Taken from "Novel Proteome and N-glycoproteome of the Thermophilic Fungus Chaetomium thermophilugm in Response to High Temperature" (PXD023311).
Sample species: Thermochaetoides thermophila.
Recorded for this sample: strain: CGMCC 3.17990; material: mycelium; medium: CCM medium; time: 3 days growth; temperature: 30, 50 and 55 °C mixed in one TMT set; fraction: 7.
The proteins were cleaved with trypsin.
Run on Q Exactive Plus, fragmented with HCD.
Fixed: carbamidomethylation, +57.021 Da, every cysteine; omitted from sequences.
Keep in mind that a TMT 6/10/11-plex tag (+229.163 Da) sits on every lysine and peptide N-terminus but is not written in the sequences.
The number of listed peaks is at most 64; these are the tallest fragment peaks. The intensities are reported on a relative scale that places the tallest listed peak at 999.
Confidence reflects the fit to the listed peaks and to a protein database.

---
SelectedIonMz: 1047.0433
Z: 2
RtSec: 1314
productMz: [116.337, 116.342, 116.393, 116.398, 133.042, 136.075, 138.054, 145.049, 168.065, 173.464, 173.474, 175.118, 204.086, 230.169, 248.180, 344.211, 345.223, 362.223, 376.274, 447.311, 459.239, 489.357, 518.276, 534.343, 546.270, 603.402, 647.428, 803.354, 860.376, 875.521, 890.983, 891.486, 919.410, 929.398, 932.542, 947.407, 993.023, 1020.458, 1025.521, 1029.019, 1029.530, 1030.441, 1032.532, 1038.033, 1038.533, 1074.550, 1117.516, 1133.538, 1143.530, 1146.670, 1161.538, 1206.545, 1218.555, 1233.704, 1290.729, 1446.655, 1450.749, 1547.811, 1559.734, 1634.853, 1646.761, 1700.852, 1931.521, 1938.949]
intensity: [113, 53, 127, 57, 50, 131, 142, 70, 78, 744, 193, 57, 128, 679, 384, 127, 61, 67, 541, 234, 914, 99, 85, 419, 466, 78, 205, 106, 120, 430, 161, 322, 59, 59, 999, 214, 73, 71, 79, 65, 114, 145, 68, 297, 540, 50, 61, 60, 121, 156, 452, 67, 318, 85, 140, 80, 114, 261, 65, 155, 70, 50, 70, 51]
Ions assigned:
immonium C(cam) 133.04
intact tag 230.17
b1 344.21
y1 376.27
y2 447.31
b2 459.24
a3 518.28
y3 534.34
b3 546.27
y4 647.43
b5 803.35
b6 860.38
y6 875.52
a7 919.41
b7-H2O 929.40
y7 932.54
b7 947.41
b8-H2O 1030.44
p-H2O 2+ 1038.03
p-NH3 2+ 1038.53
a9 1133.54
b9-H2O 1143.53
y9 1146.67
b9 1161.54
b10 1218.56
y10 1233.70
y11 1290.73
b12 1446.66
y12 1450.75
y13 1547.81
b13 1559.73
y14 1634.85
b14 1646.76
Proposed sequence: NDSPCGSTIGPMLSAK 99%
Modifications: only the fixed ones | Calculated monoisotopic mass: 2092.0699 Da | Precursor error: +1.0 ppm | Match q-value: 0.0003 | From protein: aspartyl aminopeptidase (CTHT_0070450, G0SHL4) | Organism: Chaetomium thermophilum | Measured neutral mass: 2092.072 Da | Order not shown by the fragments: T8-I9, P11-M12